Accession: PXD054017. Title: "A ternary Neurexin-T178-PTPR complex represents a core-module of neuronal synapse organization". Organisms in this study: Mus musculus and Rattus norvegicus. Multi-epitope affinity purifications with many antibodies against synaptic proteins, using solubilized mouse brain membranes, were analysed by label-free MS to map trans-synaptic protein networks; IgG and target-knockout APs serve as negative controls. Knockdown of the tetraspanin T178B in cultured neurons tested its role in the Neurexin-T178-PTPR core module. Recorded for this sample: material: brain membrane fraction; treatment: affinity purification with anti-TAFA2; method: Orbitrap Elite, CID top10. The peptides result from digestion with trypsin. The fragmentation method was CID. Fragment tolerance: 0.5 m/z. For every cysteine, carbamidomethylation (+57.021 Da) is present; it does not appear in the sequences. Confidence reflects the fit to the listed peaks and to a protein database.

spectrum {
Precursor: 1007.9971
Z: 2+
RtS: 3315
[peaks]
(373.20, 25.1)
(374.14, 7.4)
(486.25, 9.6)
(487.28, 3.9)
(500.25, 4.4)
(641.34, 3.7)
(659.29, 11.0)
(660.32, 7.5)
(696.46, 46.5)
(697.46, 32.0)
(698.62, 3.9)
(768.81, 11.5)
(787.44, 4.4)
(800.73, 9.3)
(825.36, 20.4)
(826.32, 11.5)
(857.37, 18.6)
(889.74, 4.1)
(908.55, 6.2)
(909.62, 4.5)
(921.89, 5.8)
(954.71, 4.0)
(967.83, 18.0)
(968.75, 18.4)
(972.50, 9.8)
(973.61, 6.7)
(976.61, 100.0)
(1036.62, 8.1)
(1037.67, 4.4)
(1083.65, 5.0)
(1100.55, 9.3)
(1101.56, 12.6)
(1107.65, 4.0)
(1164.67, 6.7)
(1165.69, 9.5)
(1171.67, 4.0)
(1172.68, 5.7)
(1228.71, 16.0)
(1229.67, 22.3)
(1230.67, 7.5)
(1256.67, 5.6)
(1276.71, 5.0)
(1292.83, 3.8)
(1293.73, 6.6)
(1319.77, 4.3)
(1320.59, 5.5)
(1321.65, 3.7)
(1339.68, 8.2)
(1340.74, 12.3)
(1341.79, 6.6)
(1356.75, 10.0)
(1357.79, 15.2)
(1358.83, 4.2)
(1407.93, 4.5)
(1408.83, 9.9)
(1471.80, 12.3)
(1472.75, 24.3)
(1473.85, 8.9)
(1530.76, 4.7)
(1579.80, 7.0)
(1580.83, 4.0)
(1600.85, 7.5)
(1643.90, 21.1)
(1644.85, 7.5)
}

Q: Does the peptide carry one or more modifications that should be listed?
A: Yes. To be listed: acetylation on the N-terminus and oxidation on M10.

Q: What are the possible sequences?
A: (ac)-MEIKDQGAQM(ox)EPLLPTR [very high, 99%]

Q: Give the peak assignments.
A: y3 (373.20), y3 isotope (374.14), y4 (486.25), y4 isotope (487.28), b5-H2O (641.34), b5 (659.29), y6 (696.46), b6 (787.44), y14++ (800.73), y7 (825.36), y8 (972.50), y8 isotope (973.61), y9-NH3 (1083.65), y9 (1100.55), y10 (1171.67), y11 (1228.71), y12-NH3 (1339.68), y12 (1356.75), y13 (1471.80)